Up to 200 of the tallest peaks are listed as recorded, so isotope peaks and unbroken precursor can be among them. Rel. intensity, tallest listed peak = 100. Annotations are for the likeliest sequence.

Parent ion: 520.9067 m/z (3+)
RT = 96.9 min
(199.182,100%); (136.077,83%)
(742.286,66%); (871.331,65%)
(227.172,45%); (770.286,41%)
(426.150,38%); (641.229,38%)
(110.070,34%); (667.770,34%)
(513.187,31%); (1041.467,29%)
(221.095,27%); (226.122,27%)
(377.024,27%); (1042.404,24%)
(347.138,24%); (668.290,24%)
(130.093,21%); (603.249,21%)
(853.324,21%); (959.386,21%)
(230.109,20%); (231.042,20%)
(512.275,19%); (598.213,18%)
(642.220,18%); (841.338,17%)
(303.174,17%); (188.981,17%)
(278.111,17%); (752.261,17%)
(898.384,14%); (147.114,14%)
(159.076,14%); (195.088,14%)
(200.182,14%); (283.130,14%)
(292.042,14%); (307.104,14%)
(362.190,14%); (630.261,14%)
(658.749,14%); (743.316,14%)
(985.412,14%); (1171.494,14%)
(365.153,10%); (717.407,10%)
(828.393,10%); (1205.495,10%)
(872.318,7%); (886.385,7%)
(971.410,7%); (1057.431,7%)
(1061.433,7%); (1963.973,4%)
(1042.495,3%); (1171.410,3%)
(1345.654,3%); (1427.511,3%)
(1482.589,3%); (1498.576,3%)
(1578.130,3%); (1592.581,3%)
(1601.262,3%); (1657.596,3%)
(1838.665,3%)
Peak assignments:
147.114	y_1
642.220	y_3
770.286	y_5
871.331	y_6
1057.431	y_8
1171.494	y_10
667.770	y_11++
227.172	b_2
752.261	y_5-H2O
853.324	y_6-H2O
199.182	a_2
136.077	imm Y
Possible sequences:
1. IIYGGSVTGASC(+305.07)K, 0.90
Calculated mass: 1559.6960 Da
Precursor error: +1.5 ppm
Intensity explained: 34%
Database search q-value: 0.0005
Precursor neutral mass: 1559.698 Da
Stretches of unproven order: S6-V7, G9-A10, S11-C12

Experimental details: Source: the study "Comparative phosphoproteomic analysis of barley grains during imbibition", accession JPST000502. Conditions of this sample: organism: Hordeum vulgare; strain: Golden Promise; material: embryo; extract: phosphopeptide enrichment (HAMMOC, titania). Proteolysis was carried out with trypsin. Data were collected on TripleTOF 5600.